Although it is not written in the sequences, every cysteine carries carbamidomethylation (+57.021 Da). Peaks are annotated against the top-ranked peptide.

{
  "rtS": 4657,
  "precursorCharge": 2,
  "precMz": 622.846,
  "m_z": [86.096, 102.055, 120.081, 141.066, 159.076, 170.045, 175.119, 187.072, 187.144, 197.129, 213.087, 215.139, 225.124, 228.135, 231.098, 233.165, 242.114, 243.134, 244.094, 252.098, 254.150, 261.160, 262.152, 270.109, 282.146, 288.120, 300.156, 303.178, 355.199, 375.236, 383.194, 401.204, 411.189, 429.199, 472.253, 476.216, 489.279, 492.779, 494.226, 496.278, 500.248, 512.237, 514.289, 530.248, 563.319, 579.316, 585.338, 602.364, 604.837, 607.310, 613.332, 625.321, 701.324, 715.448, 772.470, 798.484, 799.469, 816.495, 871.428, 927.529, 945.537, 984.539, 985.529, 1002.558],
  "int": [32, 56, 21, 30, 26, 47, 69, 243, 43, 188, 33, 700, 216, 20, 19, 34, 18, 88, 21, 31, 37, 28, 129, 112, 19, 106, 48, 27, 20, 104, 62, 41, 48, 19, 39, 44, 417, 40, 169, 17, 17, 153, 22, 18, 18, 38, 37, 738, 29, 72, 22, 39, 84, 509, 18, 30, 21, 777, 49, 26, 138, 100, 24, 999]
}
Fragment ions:
- 175.12: y1
- 262.15: y2
- 375.24: y3
- 489.28: y4
- 602.36: y5
- 715.45: y6
- 816.50: y7
- 945.54: y8
- 1002.56: y9
- 243.13: b2
- 300.16: b3
- 429.20: b4
- 530.25: b5
- 472.25: y4-NH3
- 585.34: y5-NH3
- 798.48: y7-H2O
- 799.47: y7-NH3
- 927.53: y8-H2O
- 985.53: y9-NH3
- 492.78: y9-H2O^2
- 225.12: b2-H2O
- 282.15: b3-H2O
- 411.19: b4-H2O
- 512.24: b5-H2O
- 625.32: b6-H2O
- 102.06: a1
- 215.14: a2
- 401.20: a4
- 159.08: internal GE-CO
- 187.07: internal GE
- 213.09: internal ET-H2O
- 228.14: internal LN
- 231.10: internal ET
- 270.11: internal GET-H2O
- 288.12: internal GET
- 86.10: Imm-L/I
Possible sequences:
- ELGETLLNLSR (firm)
Calculated mass: 1243.6772 Da; Cleavages seen: 9 of 10

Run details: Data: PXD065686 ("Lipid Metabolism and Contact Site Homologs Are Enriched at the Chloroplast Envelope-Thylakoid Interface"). The origin of the sample is Lathyrus oleraceus. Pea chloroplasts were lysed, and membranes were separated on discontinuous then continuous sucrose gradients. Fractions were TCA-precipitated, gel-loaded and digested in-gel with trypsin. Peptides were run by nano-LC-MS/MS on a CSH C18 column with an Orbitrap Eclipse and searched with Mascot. The sample: material: chloroplast membrane fraction; extract: sucrose gradient membrane fraction, in-gel tryptic digest. Protease: trypsin. Mass spectrometer used: Orbitrap Eclipse.